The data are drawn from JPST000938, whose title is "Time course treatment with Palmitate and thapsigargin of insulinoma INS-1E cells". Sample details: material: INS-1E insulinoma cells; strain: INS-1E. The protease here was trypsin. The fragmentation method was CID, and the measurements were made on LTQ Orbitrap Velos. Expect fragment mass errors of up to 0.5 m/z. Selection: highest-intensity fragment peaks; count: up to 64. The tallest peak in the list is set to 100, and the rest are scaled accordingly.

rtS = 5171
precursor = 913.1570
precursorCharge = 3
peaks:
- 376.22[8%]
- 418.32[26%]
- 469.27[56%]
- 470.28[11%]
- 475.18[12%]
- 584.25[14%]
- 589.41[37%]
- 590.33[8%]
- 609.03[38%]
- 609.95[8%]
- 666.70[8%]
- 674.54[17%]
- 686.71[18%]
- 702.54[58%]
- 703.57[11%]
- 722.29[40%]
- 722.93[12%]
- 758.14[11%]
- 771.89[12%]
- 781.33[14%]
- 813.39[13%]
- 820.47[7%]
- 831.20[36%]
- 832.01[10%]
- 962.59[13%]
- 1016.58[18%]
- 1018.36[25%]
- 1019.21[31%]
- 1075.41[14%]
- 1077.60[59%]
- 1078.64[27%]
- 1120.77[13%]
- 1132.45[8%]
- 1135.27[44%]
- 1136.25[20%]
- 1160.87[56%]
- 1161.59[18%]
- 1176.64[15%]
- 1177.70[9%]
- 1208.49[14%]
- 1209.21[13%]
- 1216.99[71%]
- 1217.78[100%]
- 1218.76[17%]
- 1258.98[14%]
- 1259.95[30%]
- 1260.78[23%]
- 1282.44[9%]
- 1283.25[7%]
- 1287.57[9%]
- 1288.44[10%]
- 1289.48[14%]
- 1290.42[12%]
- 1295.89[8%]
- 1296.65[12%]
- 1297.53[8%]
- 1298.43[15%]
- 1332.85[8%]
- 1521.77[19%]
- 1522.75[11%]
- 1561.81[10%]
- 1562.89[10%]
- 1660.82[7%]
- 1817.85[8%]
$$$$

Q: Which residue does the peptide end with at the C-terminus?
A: Arginine, i.e. R.

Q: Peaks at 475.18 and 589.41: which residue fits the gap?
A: That is a gap of 114.23, so it matches asparagine (N) (residue mass 114.04).

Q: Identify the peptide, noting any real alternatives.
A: [iTRAQ8plex]-LGNLPYDVTEDSIK[iTRAQ8plex]DFFR
Match confidence: almost certain
Competing matches: none

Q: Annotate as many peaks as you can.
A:
- b1, 418.32
- y3, 469.27
- y3 13C, 470.28
- b2, 475.18
- y4, 584.25
- b3, 589.41
- b3 13C, 590.33
- y7++, 609.03
- b4, 702.54
- b4 13C, 703.57
- y10++, 781.33
- y11++, 831.20
- b6, 962.59
- y5, 1016.58
- y14++, 1018.36
- y15++, 1075.41
- b7 or b14++, 1077.60
- y16++, 1132.45
- b15++, 1135.27
- y17++, 1160.87
- b8, 1176.64
- b8 13C, 1177.70
- b16++, 1208.49
- b17++, 1282.44
- b11, 1521.77
- b11 13C, 1522.75
- y10, 1561.81
- y10 13C, 1562.89
- y11, 1660.82

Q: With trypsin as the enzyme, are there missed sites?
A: 1 (after K14).

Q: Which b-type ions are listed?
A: b1, b2, b3, b4, b6, b8, b11, b15, b16 and b17.

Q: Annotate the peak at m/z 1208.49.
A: m/z 1208.49: b16++, the first 16 residues (LGNLPYDVTEDSIKDF), charge 2+.

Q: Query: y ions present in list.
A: y3, y4, y5, y7, y10, y11, y14, y15, y16 and y17.